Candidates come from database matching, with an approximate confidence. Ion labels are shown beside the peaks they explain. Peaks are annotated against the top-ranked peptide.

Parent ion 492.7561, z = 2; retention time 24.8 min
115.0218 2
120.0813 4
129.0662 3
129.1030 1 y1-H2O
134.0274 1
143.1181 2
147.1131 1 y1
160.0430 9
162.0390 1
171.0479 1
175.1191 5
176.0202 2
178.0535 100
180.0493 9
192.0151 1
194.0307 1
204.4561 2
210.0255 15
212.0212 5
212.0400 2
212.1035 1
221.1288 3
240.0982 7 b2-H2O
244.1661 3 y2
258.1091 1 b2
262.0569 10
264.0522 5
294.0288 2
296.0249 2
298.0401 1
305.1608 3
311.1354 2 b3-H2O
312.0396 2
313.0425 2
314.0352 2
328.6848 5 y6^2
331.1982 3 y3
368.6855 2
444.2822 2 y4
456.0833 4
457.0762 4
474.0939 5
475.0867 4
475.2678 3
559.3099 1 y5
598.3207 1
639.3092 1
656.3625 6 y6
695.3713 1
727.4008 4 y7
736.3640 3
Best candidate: EQAPDISPK
P(correct): 90%
Alternatives: -
Calculated monoisotopic mass: 983.4924 Da
Bonds covered: 7 of 8
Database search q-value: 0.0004
Taxon: Homo sapiens
Residues whose order the peaks leave open: E1-Q2

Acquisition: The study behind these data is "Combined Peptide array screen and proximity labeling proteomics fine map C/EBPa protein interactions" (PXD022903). The sample material stems from Homo sapiens. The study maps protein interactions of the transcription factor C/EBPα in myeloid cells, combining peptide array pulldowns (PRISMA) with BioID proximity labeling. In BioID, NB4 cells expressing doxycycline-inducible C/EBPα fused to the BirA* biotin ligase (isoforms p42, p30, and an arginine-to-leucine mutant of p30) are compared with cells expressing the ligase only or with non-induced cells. Sample conditions: strain: NB4; material: cells; extract: neutravidin pulldown of biotinylated proteins; method: BioID, label-free DDA, Q Exactive HF-X. Enzyme: trypsin. Fragmented using HCD.